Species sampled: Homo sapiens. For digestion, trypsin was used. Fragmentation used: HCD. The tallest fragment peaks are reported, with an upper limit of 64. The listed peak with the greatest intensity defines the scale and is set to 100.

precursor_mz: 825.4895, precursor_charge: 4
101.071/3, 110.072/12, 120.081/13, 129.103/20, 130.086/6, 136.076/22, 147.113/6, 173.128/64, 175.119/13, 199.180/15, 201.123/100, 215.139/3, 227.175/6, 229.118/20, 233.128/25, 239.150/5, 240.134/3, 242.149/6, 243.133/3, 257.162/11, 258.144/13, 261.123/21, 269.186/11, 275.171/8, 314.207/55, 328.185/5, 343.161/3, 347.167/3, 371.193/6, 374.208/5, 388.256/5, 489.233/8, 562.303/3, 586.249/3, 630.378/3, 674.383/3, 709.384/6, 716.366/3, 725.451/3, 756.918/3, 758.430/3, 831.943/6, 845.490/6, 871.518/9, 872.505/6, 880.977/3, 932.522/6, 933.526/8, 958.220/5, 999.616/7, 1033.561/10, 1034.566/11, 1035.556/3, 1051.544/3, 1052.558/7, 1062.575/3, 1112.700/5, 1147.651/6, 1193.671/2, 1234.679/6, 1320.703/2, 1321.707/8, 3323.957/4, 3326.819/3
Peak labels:
y1	147.113
y2	275.171
y3	388.256
y5	630.378
y6	758.430
y7	871.518
y8	999.616
y9	1112.700
y24(3+)	958.220
b2	201.123
b3	314.207
b24(3+)	933.526
y1-H2O	129.103
y1-NH3	130.086
y2-H2O	257.162
y2-NH3	258.144
a2	173.128
internal LL-CO	199.180
internal EL-CO	215.139
internal LL	227.175
internal LD	229.118
internal PY-CO	233.128
internal LQ	242.149
internal EL	243.133
internal PY	261.123
internal LDN	343.161
internal LQE	371.193
internal IPY	374.208
internal PYLD	489.233
imm(Q)	101.071
imm(H)	110.072
imm(Y)	136.076
Candidate: SLLIPYLDNLVKHLHSIMVLKLQELIQK
Est. probability: 90%
Mods: none | Formula: C154H260N38O39S | Theoretical neutral mass: 3297.9251 Da | Precursor error: +1.2 ppm | Matched intensity: 74% | Backbone bonds with an ion: 12 of 27 | From protein: Importin-5 (IPO5, O00410) | Position in protein: 476-503 | Organism: Homo sapiens | Precursor neutral mass: 3297.929 Da | Residues the ladder does not order: S1-L2, P5-V19